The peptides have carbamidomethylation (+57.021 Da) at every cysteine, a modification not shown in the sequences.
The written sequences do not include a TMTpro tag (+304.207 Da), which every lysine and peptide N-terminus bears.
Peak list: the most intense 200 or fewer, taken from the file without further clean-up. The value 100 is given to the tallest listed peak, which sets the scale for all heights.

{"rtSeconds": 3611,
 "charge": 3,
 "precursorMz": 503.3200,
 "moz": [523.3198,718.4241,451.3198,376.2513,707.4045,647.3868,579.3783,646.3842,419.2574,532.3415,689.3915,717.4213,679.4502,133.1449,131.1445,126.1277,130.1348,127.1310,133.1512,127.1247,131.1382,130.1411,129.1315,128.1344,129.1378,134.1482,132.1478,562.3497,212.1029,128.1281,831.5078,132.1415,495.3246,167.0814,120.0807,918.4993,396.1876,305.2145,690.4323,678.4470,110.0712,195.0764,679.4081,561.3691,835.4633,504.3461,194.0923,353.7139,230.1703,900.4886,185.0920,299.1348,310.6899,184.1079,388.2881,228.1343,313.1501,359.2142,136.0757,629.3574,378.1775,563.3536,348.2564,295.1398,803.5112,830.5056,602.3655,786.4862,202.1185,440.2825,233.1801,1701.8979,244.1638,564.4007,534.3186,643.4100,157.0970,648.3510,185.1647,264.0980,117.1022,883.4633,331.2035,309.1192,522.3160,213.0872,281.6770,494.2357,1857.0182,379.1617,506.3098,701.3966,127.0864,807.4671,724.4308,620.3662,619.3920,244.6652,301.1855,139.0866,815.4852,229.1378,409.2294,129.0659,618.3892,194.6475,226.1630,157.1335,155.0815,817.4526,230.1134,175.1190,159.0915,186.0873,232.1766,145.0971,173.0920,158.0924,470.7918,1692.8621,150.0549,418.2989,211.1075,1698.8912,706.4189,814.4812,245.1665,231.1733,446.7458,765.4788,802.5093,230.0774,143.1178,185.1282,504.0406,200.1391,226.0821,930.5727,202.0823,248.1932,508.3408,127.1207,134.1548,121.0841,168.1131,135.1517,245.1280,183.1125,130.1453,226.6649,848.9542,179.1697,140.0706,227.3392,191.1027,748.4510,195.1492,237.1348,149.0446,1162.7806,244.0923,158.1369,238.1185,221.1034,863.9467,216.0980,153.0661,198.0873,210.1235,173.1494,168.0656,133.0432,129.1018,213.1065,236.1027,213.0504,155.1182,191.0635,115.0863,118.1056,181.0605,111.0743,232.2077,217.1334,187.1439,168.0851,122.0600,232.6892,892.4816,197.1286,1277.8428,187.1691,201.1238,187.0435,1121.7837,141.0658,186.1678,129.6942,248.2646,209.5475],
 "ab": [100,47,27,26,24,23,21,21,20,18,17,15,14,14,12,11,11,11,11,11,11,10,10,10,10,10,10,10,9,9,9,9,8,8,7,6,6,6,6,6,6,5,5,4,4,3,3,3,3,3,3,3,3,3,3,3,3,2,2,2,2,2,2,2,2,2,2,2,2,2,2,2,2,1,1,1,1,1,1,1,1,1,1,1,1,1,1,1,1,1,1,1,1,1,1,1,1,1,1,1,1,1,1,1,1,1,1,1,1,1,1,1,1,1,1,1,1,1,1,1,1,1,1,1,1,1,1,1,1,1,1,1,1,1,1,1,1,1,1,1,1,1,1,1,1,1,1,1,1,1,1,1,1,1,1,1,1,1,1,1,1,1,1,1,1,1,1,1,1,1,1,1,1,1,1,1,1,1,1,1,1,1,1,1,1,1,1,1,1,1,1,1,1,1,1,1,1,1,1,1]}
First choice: NLNAIVQK
Confidence: secure
Formula: C55[13C]14H120N14[15N]4O18 | Precursor mass error: +0.2 ppm | Explained intensity: 42% | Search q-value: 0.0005 | Source protein: Coronin-1A (Coro1a, Q91ZN1) | Position in protein: 439-446 | Species: Rattus norvegicus | Observed mass: 1506.938 Da
Annotation:
- y1 +K, 451.3198
- y1++, 226.1630
- y2 +Q, 579.3783
- y3 +V, 678.4470
- b1 +N, 419.2574
- b2 +L, 532.3415
- b3 +N, 646.3842
- b4 +A, 717.4213
- b5 +I, 830.5056
- y2-H2O, 561.3691
- y2-NH3, 562.3497
- y2-NH3++, 281.6770
- b3-NH3, 629.3574
- a3, 618.3892
- a5, 802.5093
- intact tag, 305.2145
- tag reporter, 126.1277
- tag reporter, 127.1207
- tag reporter, 127.1247
- tag reporter, 127.1310
- tag reporter, 128.1281
- tag reporter, 128.1344
- tag reporter, 129.1315
- tag reporter, 129.1378
- tag reporter, 130.1348
- tag reporter, 130.1411
- tag reporter, 130.1453
- tag reporter, 131.1382
- tag reporter, 131.1445
- tag reporter, 132.1415
- tag reporter, 132.1478
- tag reporter, 133.1449
- tag reporter, 133.1512
- tag reporter, 134.1482
- tag reporter, 134.1548
- tag reporter, 135.1517
- y1++ iso1, 226.6649
- y2-NH3 iso1, 563.3536

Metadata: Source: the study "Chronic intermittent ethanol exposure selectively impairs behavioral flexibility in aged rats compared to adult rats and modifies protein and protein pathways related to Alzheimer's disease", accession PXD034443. The origin of the sample is Rattus norvegicus. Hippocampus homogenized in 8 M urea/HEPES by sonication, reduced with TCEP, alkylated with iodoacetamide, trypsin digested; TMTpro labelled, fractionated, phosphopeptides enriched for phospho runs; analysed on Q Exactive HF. Sample details: material: hippocampus; time: young adult (8 weeks old at start); tmt mix: ethanol gavage and water gavage rats; fraction: 14. Proteins were proteolysed with trypsin. The instrument in this experiment was Q Exactive HF.